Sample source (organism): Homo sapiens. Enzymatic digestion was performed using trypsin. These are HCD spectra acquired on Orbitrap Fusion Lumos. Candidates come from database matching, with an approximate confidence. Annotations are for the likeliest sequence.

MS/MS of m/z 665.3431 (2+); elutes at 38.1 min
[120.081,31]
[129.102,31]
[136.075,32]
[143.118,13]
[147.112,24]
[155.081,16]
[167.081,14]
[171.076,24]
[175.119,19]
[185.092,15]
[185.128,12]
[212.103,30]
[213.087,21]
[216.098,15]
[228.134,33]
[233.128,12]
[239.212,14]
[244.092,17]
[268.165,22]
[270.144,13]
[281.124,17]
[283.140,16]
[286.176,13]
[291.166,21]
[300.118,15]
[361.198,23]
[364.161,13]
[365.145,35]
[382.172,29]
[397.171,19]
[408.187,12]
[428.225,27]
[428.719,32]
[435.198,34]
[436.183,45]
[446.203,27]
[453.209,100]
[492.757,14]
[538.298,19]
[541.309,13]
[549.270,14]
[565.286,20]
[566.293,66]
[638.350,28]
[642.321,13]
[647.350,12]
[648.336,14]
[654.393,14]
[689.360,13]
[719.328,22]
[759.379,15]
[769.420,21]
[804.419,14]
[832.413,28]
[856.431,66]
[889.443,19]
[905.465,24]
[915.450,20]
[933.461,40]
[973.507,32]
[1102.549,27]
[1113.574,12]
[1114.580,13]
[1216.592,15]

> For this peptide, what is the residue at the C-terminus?
Lysine, symbol K.

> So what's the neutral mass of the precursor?
First m/z − 1.00728, then × 2: 1328.672 Da.

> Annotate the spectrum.
228.134: b_2
973.507: y_9
120.081: F immonium
129.102: y_1-H2O
1102.549: y_10
428.225: y_4
147.112: y_1
769.420: y_7
291.166: y_3
397.171: b_4-NH3
1216.592: y_11
654.393: y_6
541.309: y_5

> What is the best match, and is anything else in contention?
* INEGFDLLHSGK (confidence 99%)

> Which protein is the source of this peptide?
Alcohol dehydrogenase 1A (ADH1A, P07327), residues 356 to 367; it is shared, with other genes numbering 1.

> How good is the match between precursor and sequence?
m/z (calc) = 665.3435; error = -0.6 ppm.

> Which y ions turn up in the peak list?
y1, y3, y4, y5, y6, y7, y9, y10 and y11.